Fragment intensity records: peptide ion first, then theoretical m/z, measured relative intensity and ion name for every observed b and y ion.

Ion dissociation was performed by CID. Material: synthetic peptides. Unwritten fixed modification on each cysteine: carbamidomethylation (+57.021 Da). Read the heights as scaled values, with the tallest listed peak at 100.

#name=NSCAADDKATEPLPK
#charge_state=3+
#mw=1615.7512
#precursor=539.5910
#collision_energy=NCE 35
   peak_mz  INTENSITY        ion
  202.0822          8         b2
  244.1656          5         y2
  342.7000          3       y6++
  362.1129          6         b3
  378.2185          2       y7++
  433.1500          2         b4
  442.2660          7       y8++
  454.3024         12         y4
  467.1902          3       b9++
  499.7795         67       y9++
  504.1871          2         b5
  517.7140          2      b10++
  557.2930          6      y10++
  582.2353          2      b11++
  583.3450          5         y5
  592.8115         15      y11++
  619.2141          8         b6
  628.3301         30      y12++
  684.3926         10         y6
  687.3037          2      b13++
  708.3454        100      y13++
  734.2410          2         b7
  735.8301          1      b14++
  751.8614         18      y14++
  755.4298          8         y7

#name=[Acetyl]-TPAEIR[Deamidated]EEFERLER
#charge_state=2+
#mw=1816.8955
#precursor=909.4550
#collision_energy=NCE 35
   peak_mz  INTENSITY        ion
  304.1616         12         y2
  417.2456         13         y3
  441.1980         26         b4
  489.7538         13       y7++
  554.2820        100         b5
  558.7640          2       b9++
  573.3467         77         y4
  689.3597         39      y10++
  701.3359          6      b11++
  702.3893         10         y5
  711.3672          4         b6
  753.8810          4      y11++
  757.8779         17      b12++
  822.3992         20      b13++
  837.9259         26      y13++
  849.4577         69         y6
  969.4524          4         b8
  978.5003         68         y7
 1107.5430         79         y8
 1116.5208          5         b9
 1264.6281          3         y9
 1401.6644          5        b11
 1514.7485          9        b12
 1577.7919          2        y12
 1643.7911         32        b13

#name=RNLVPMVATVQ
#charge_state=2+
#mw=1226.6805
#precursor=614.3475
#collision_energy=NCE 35
   peak_mz  INTENSITY        ion
  246.1448          9         y2
  347.1925          5         y3
  418.2296         18         y4
  441.2549          2       b8++
  483.3038        100         b4
  491.7787         16       b9++
  517.2980          5         y5
  541.3130         30      b10++
  711.3970          4         b6
  745.3913         71         y7
  810.4655         25         b7
  881.5026         14         b8
  982.5502         12         b9
 1081.6187         48        b10

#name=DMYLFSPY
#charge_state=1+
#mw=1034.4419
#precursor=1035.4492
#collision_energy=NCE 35
   peak_mz  INTENSITY        ion
  366.1660          2         y3
  410.1380          3         b3
  513.2344          2         y4
  523.2221          5         b4
  626.3184          5         y5
  670.2905         17         b5
  757.3225        100         b6
  789.3818          5         y6
  854.3753         11         b7
  920.4222          1         y7

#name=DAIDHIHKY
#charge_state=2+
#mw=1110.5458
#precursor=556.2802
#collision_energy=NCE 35
   peak_mz  INTENSITY        ion
  182.0812          3         y1
  187.0713          4         b2
  300.1554          4         b3
  310.1761         17         y2
  349.1927          5       y5++
  401.6957          3       b7++
  406.7061          4       y6++
  415.1823          5         b4
  447.2350         12         y3
  463.2481         15       y7++
  465.7432        100       b8++
  498.7667         23       y8++
  560.3191          3         y4
  665.3253         14         b6
  697.3780         17         y5
  802.3842         31         b7
  812.4050         16         y6
  925.4890          3         y7
  930.4792          5         b8

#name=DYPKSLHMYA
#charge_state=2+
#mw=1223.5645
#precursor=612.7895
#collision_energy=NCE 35
   peak_mz  INTENSITY        ion
  253.1183         13         y2
  279.0975         10         b2
  296.1423          1       b5++
  352.6843          3       b6++
  376.1503          1         b3
  384.1588         13         y3
  421.2138         40       b7++
  425.2180          4       y7++
  473.7444        100       y8++
  486.7340         53       b8++
  504.2453          7         b4
  521.2177         17         y4
  555.2761         57       y9++
  568.2657         63       b9++
  591.2773         13         b5
  634.3018          3         y5
  704.3614         16         b6
  721.3338         16         y6
  841.4203         37         b7
  849.4287          7         y7
  946.4815         44         y8
  972.4608         29         b8